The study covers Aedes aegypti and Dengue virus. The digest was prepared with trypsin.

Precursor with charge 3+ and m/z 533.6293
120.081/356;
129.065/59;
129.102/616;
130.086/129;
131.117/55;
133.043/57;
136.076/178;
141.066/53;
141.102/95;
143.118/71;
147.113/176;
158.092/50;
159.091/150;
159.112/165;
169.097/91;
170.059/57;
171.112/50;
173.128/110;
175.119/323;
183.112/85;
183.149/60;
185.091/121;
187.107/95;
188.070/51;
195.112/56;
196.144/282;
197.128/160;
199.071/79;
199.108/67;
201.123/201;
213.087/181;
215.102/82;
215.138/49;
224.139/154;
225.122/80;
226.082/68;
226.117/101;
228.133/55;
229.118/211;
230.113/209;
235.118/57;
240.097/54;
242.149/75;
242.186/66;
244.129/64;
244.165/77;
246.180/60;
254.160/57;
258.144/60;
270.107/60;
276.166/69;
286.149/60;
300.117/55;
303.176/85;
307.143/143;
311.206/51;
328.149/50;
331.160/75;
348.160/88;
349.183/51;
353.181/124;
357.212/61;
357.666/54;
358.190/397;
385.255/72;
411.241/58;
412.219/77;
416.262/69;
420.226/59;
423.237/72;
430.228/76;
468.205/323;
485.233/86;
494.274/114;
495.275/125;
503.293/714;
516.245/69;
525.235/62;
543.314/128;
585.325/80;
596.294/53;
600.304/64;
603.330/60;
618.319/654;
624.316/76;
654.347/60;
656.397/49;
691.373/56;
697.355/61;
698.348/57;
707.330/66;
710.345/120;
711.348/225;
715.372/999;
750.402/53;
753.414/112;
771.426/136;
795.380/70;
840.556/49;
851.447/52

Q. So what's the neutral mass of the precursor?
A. Evaluating 3 × (m/z − 1.00728) gives 1597.866 Da.

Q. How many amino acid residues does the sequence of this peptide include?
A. It contains 14 residues.

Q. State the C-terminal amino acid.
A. Residue: arginine (R).

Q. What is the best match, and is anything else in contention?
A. VEIKDVSLPDSLQR
Conf.: very high
Could also be: none found

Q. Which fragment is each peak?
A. y6 = 715.372, y4 = 503.293, y5 = 618.319, y6²⁺ = 358.190, y1 = 175.119, b2 = 229.118, a2 = 201.123, b7 = 771.426, b7-H2O = 753.414, y2 = 303.176, b5 = 585.325, int KDVS = 430.228, y3 = 416.262, y5-H2O = 600.304, y6-H2O = 697.355, int IKD = 357.212, y2-NH3 = 286.149, y6-NH3 = 698.348, int PDS = 300.117, y13²⁺ = 750.402, y6-H2O²⁺ = 349.183, y1-NH3 = 158.092

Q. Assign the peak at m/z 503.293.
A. The peak at m/z 503.293 is y4: the last 4 residues (SLQR), charge 1+.

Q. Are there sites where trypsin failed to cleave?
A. Yes: after K4 (1 in all).

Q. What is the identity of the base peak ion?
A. m/z 715.372 is assigned as y6, that is, the last 6 residues (PDSLQR), charge 1+.

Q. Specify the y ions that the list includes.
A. y1, y2, y3, y4, y5, y6 and y13.